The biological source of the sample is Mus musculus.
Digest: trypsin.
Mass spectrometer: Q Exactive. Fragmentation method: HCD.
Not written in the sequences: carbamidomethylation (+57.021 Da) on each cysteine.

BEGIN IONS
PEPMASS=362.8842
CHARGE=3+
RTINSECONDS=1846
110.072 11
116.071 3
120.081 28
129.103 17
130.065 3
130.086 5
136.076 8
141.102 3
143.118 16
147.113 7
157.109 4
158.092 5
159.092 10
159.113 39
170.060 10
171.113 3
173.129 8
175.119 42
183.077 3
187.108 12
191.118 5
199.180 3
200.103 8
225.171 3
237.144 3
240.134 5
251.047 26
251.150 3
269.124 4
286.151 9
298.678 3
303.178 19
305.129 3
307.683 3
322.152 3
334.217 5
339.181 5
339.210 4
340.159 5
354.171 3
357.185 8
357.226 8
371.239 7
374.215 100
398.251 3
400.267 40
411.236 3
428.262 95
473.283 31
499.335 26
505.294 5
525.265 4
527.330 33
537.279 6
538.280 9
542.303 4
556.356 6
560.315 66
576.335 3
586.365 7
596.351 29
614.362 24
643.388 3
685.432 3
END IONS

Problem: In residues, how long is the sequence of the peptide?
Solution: 10 amino acid residues.

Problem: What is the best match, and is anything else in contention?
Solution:
- RISAVSVAQR (99%)

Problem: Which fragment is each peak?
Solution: int AV-CO = 143.12; y1-H2O = 157.11; y1-NH3 = 158.09; int VS-CO = 159.11; int AV = 171.11; y1 = 175.12; int VS = 187.11; int AQ = 200.10; y4^2+ = 237.14; y2-NH3 = 286.15; b6-H2O^2+ = 298.68; y2 = 303.18; b6^2+ = 307.68; b3-H2O = 339.21; y3-NH3 = 357.19; b3 = 357.23; y3 = 374.22; a4 = 400.27; b4-NH3 = 411.24; b4 = 428.26; y4 = 473.28; a5 = 499.34; b5 = 527.33; y5-H2O = 542.30; y5 = 560.32; a6 = 586.37; b6-H2O = 596.35; b6 = 614.36

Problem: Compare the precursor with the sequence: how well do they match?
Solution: That is an error of +0.2 ppm, since the calculated m/z is 362.8841.